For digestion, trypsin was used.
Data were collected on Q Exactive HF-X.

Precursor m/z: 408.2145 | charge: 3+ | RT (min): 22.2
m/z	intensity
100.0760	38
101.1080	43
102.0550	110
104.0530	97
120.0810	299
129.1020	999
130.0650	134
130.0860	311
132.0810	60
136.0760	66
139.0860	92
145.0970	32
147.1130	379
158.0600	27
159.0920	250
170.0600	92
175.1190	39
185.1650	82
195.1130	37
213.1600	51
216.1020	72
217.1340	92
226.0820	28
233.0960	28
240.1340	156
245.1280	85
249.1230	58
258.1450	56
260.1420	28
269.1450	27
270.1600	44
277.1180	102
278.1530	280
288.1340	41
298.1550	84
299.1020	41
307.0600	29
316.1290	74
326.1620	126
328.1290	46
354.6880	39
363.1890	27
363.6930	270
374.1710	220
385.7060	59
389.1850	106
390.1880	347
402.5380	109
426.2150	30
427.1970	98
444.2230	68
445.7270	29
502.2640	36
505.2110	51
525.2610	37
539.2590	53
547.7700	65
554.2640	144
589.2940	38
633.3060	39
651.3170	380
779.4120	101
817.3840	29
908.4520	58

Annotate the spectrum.
a_1 101.1080
immonium E 102.0550
immonium M 104.0530
immonium F 120.0810
y_1-H2O 129.1020
y_1-NH3 130.0860
y_1 147.1130
immonium W 159.0920
internal PF-CO 217.1340
internal EK-H2O 240.1340
internal PF 245.1280
internal FE-CO 249.1230
internal EK 258.1450
y_2-H2O 260.1420
internal FE 277.1180
y_2 278.1530
internal WE-CO 288.1340
b_2-NH3 298.1550
internal WE 316.1290
y_5^2+ 326.1620
internal PFE 374.1710
y_3-H2O 389.1850
prec-NH3^3+ 402.5380
b_3-H2O 426.2150
b_3-NH3 427.1970
b_3 444.2230
y_7-H2O^2+ 445.7270
internal EKPF 502.2640
internal PFEM 505.2110
y_8-NH3^2+ 539.2590
y_8^2+ 547.7700
y_4 554.2640
y_5-H2O 633.3060
y_5 651.3170
y_6 779.4120
y_7 908.4520

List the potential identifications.
KWEKPFEMK (almost certain, 99%)

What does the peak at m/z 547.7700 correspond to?
The signal at m/z 547.7700 is annotated y_8^2+: the last 8 residues (WEKPFEMK), charge 2+.

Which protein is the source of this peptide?
Alpha-1-antiproteinase (SERPINA1, P34955, Bos taurus), residues 215 to 223.

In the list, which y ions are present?
y1, y2, y4, y5, y6, y7 and y8.

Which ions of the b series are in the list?
b3.